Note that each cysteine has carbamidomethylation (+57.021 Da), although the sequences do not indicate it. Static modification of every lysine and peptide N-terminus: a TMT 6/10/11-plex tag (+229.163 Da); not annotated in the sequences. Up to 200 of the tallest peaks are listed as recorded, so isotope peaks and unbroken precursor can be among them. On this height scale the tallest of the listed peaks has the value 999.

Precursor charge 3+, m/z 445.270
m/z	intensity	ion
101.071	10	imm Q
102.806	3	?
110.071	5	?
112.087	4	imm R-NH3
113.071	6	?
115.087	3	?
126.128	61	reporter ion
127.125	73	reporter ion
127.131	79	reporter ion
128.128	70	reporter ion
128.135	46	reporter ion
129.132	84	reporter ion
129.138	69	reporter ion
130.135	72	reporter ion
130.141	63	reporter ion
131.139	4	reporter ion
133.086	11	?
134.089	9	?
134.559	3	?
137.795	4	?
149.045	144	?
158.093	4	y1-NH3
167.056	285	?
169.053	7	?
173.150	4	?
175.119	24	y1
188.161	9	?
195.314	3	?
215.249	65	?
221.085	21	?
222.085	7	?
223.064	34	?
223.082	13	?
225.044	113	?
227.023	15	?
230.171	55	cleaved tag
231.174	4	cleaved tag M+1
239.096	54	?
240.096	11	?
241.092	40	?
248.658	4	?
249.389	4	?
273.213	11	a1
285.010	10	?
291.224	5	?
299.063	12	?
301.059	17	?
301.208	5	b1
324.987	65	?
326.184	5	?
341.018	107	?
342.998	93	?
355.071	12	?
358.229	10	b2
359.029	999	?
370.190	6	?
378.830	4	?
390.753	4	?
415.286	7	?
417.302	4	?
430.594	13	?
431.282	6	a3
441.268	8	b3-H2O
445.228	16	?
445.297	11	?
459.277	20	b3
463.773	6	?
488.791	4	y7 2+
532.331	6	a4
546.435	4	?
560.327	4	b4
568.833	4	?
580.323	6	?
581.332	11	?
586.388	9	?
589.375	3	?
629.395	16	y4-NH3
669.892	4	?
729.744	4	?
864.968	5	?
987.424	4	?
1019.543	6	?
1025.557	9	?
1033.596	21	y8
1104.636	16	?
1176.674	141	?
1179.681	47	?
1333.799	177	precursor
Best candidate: AGTTQGGKR
Certainty: 0.90
Other contenders: none in contention
Modified residues: only the fixed ones; Molecular formula: C50[13C]8H102N16[15N]2O17; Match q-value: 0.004

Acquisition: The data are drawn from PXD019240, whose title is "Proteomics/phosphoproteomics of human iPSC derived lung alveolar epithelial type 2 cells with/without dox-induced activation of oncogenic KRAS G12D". The specimen is from Homo sapiens. Sample conditions: strain: iPSC line with NKX2-1 GFP and SFTPC tdTomato reporters; material: iPSC-derived alveolar epithelial type 2 cells; genotype: doxycycline-inducible KRAS G12D in AAVS1; extract: whole proteome; tmt mix: doxycycline vs vehicle. Proteolysis was carried out with trypsin. Instrument: Q Exactive HF-X. Peaks come from MaxQuant's processed lists, in which most multiply charged fragments are given as 1+.